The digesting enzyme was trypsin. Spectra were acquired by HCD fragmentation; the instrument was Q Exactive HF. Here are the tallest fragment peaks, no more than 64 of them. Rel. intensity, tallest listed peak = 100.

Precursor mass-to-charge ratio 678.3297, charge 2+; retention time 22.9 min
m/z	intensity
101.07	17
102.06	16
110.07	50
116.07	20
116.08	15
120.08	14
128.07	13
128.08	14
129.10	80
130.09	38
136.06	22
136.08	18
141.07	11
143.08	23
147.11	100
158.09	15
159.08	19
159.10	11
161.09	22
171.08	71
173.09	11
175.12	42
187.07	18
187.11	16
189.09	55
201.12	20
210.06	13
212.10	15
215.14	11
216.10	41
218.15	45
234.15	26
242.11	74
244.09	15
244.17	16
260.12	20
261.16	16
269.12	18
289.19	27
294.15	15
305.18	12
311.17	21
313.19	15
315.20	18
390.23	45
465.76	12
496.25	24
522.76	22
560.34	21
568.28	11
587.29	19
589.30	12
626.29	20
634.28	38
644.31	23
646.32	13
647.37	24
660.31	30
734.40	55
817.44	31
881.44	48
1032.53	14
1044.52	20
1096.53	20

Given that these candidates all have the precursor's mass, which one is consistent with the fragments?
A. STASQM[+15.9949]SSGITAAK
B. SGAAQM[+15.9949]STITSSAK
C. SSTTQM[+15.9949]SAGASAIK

A fits best. Counting the matched b and y ions gives 11 for A, 4 for B and 1 for C.

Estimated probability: 0.99
Peaks accounted for: 101.07 is imm(Q), 129.10 is y(1)-H2O, 130.09 is y(1)-NH3, 141.07 is int AS-H2O, 143.08 is int AA, 147.11 is y(1), 159.08 is int AS, 161.09 is a(2), 171.08 is b(2)-H2O, 173.09 is int TA, 189.09 is b(2), 201.12 is y(2)-NH3, 215.14 is int IT, 216.10 is int SQ, 218.15 is y(2), 242.11 is b(3)-H2O, 260.12 is b(3), 289.19 is y(3), 390.23 is y(4), 496.25 is y(10)-H2O++, 560.34 is y(6), 626.29 is y(13)-NH3++, 647.37 is y(7), 734.40 is y(8), 817.44 is y(9)-CH4SO, 881.44 is y(9), 1032.53 is y(11)-CH4SO, 1096.53 is y(11)